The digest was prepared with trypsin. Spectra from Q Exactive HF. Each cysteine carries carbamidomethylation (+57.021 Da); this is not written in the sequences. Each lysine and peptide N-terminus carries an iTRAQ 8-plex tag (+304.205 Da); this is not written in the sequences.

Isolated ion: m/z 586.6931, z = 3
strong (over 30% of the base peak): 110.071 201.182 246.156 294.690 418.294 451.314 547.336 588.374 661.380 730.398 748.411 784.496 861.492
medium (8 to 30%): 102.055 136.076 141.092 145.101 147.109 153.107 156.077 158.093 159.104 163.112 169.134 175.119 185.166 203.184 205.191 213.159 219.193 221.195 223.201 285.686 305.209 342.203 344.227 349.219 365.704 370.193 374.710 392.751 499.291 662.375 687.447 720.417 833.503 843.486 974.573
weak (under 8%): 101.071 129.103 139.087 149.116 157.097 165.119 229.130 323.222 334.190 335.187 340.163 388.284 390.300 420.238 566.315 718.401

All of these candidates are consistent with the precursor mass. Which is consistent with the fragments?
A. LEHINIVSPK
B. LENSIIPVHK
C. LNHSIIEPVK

LENSIIPVHK, candidate B.

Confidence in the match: confident, 99%
Interpreted peaks: 451.314 y1 +K; 588.374 y2 +H; 294.690 y2^2; 687.447 y3 +V; 344.227 y3^2; 784.496 y4 +P; 392.751 y4^2; 418.294 b1 +L; 547.336 b2 +E; 661.380 b3 +N; 748.411 b4 +S; 861.492 b5 +I; 974.573 b6 +I; 662.375 y9-17^2; 730.398 b4-18; 843.486 b5-18; 390.300 a1; 720.417 a4; 833.503 a5; 102.055 Imm-E; 110.071 Imm-H; 305.209 whole tag